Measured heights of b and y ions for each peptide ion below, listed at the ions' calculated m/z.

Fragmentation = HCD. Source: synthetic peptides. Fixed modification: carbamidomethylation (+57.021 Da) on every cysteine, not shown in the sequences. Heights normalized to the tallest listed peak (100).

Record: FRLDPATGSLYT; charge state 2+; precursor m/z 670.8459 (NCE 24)
120.066;22 [y1] 283.129;57 [y2] 429.727;6 [b8²⁺] 473.243;18 [b9²⁺] 529.785;15 [b10²⁺]
532.288;16 [b4] 611.317;29 [b11²⁺] 641.314;5 [y6] 700.378;13 [b6] 801.425;12 [b7]
809.404;11 [y8] 945.479;29 [b9] 1058.563;100 [b10] 1221.626;9 [b11]

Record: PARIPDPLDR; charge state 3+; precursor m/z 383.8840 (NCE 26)
169.097;1 [b2] 175.119;12 [y1] 219.645;5 [b4²⁺] 250.645;25 [y4²⁺] 268.171;4 [b5²⁺]
290.146;8 [y2] 325.198;7 [b3] 325.685;100 [b6²⁺] 356.685;1 [y6²⁺] 374.211;3 [b7²⁺]
403.230;12 [y3] 438.282;14 [b4] 488.267;1 [b9²⁺] 491.277;7 [y8²⁺] 500.283;100 [y4]
526.796;45 [y9²⁺] 615.310;4 [y5] 650.362;21 [b6] 712.362;2 [y6]

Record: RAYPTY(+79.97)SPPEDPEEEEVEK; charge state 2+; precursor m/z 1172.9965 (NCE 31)
147.113;9 [y1] 228.146;6 [b2] 276.155;14 [y2] 375.224;19 [y3] 391.209;39 [b3]
504.266;13 [y4] 633.309;9 [y5] 762.352;5 [y6] 832.339;5 [b6] 919.371;42 [b7]
988.447;100 [y8] 1103.474;9 [y9] 1242.519;16 [b10] 1329.569;4 [y11] 1357.546;100 [b11]
1426.622;14 [y12] 1513.654;4 [y13] 1583.641;5 [b13]

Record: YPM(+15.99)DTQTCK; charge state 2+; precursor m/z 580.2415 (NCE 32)
147.113;4 [y1] 261.123;4 [b2] 307.143;6 [y2] 408.191;4 [y3] 450.184;2 [y7²⁺]
498.710;100 [y8²⁺] 523.186;1 [b4] 536.250;2 [y4] 637.297;8 [y5] 752.324;13 [y6]
899.360;14 [y7] 996.412;6 [y8]

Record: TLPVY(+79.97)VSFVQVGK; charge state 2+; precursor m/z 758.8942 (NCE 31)
147.113;2 [y1] 204.134;8 [y2] 215.139;3 [b2] 303.203;6 [y3] 431.261;4 [y4]
530.330;2 [y5] 603.302;3 [y10²⁺] 651.828;100 [y11²⁺] 677.398;2 [y6] 764.430;7 [y7]
863.499;4 [y8] 1106.528;12 [y9] 1205.597;3 [y10] 1302.649;7 [y11]